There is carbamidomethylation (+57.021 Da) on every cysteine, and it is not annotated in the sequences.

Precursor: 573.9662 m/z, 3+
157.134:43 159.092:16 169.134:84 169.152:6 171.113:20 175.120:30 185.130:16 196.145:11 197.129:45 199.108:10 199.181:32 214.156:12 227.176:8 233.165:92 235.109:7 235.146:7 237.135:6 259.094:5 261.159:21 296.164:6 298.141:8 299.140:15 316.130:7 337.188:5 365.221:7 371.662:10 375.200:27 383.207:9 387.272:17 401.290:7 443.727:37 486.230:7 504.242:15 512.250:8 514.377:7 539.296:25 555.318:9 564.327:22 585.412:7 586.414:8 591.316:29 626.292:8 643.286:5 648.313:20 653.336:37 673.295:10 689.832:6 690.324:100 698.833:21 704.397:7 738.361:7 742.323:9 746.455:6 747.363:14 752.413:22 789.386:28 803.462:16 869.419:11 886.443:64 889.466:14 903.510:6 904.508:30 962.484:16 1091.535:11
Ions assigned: 175.12 (y(1)), 539.30 (y(5)), 653.34 (y(6)), 752.41 (y(7)), 889.47 (y(8)), 1091.54 (y(10)), 648.31 (y(12) 2+), 698.83 (y(13) 2+), 747.36 (y(14) 2+), 227.18 (b(2)), 689.83 (y(13)-H2O 2+), 690.32 (y(13)-NH3 2+), 738.36 (y(14)-H2O 2+), 199.18 (a(2))
Best candidate: ILPTGFSDHVNPD(-h2o)GIR
Match probability: 85%
Calculated monoisotopic mass: 1718.8740 Da; Share of listed intensity explained: 28%; Backbone bonds with an ion: 9 of 15; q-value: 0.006; From protein: beta-glucosidase (692627, Q86D78); Species: Bombyx mori; Stretches of unproven order: G5-F6, S7-D8, P12-I15

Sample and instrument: The sample under study is from Bombyx mori. Sample details: material: whole animal; time: pupa, day 3 post-pupation; stage: pupa. Protein cleavage by trypsin. Peptides were fragmented with HCD and the spectra were recorded on Orbitrap Exploris 480.